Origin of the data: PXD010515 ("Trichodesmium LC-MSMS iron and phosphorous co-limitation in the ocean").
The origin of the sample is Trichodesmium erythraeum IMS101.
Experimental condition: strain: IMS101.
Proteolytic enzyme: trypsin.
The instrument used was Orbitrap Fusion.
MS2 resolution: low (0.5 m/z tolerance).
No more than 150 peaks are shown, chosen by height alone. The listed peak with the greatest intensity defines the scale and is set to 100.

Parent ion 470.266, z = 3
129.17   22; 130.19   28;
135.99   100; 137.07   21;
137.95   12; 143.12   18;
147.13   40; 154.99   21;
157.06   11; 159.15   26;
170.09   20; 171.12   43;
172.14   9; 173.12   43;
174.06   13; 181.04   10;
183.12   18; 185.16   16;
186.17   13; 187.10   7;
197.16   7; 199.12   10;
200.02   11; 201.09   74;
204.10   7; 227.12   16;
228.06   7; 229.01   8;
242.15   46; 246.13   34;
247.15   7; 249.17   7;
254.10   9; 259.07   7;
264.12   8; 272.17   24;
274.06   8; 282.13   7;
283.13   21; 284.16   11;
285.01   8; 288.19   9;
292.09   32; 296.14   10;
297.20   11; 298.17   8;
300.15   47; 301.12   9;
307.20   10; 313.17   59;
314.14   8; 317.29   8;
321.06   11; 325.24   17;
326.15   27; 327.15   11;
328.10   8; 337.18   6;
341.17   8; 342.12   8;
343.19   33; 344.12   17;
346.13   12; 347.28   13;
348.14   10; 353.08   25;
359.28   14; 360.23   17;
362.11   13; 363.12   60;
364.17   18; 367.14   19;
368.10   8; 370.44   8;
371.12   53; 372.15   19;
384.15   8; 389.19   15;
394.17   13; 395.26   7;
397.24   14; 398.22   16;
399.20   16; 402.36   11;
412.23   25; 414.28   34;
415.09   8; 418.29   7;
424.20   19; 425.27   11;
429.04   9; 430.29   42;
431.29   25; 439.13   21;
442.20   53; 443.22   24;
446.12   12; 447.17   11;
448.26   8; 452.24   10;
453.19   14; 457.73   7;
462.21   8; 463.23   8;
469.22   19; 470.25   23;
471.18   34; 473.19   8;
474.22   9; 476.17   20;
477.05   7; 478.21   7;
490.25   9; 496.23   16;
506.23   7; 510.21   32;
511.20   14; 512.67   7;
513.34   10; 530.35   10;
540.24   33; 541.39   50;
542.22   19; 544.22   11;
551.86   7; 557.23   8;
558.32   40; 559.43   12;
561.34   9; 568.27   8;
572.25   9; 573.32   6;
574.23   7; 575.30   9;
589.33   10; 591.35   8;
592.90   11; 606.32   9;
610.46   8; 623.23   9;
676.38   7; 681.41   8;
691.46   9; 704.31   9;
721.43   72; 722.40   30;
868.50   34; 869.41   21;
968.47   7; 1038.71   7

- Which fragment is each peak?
  147.13 y1, 246.13 y2, 359.28 y3, 430.29 y4, 558.32 y5, 721.43 y6, 868.50 y7, 1038.71 y9, 201.09 b2, 300.15 b3, 371.12 b4, 442.20 b5, 541.39 b6, 490.25 b9²⁺, 183.12 b2-H2O, 282.13 b3-H2O, 424.20 b5-H2O, 173.12 a2, 272.17 a3, 135.99 Imm-Y, 372.15 b4 13C, 542.22 b6 13C, 559.43 y5 13C, 722.40 y6 13C, 869.41 y7 13C

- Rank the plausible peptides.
  AEVAAVFYQALVK
Assignment confidence: high
Runners-up: none

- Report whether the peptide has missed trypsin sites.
  The peptide contains none.

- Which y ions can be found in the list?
  y1, y2, y3, y4, y5, y6, y7 and y9.

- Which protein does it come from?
  S-layer-like region (Tery_1054, Q116Z9), residues 391 to 403.

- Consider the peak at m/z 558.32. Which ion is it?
  m/z 558.32 is identified as y5, representing the last 5 residues (QALVK), charge 1+.